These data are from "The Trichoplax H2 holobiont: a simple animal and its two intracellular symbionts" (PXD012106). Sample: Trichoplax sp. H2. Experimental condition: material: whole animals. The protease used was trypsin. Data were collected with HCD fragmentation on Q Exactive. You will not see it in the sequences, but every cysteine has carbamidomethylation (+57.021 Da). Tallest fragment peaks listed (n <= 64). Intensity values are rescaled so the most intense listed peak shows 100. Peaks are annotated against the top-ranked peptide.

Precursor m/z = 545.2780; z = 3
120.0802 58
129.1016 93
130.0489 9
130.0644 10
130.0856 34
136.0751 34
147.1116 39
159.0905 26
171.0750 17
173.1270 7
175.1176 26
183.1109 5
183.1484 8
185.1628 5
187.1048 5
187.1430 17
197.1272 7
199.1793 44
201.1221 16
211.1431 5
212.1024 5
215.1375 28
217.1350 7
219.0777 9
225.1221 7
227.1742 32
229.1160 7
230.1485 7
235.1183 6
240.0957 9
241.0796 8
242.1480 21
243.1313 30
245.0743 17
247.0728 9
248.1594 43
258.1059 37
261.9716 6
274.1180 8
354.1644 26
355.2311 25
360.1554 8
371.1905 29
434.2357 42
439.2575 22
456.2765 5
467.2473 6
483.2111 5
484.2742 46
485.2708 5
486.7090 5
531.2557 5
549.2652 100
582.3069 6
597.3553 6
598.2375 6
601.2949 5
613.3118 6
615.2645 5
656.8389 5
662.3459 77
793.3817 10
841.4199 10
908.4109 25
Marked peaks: y1 = 147.1116 | y2 = 248.1594 | y3 = 434.2357 | y4 = 549.2652 | y5 = 662.3459 | y6 = 793.3817 | y7 = 908.4109 | b2 = 227.1742 | b3 = 355.2311 | b4 = 484.2742 | b5 = 597.3553 | b7 = 841.4199 | y1-H2O = 129.1016 | y1-NH3 = 130.0856 | y2-H2O = 230.1485 | y4-H2O = 531.2557 | b4-NH3 = 467.2473 | a2 = 199.1793 | a4 = 456.2765 | int. ID-CO = 201.1221 | int. EL-CO = 215.1375 | int. DM-CO = 219.0777 | int. EL-H2O = 225.1221 | int. ID = 229.1160 | int. QE-H2O = 240.0957 | int. LQ = 242.1480 | int. EL = 243.1313 | int. ED = 245.0743 | int. DM = 247.0728 | int. QE = 258.1059 | int. DMI = 360.1554 | int. LQE = 371.1905 | imm(W) = 159.0905
Candidates, best first:
1) ILQELEDMIDWTK (99%)
PTMs: none; Molecular formula: C73H116N16O24S; Error: +3.2 ppm; Share of listed intensity explained: 72%; Backbone bonds with an ion: 11 of 12; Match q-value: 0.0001; Protein: Spectrin beta chain (TRIADDRAFT_32414, B3SAT8); Measured neutral mass: 1632.812 Da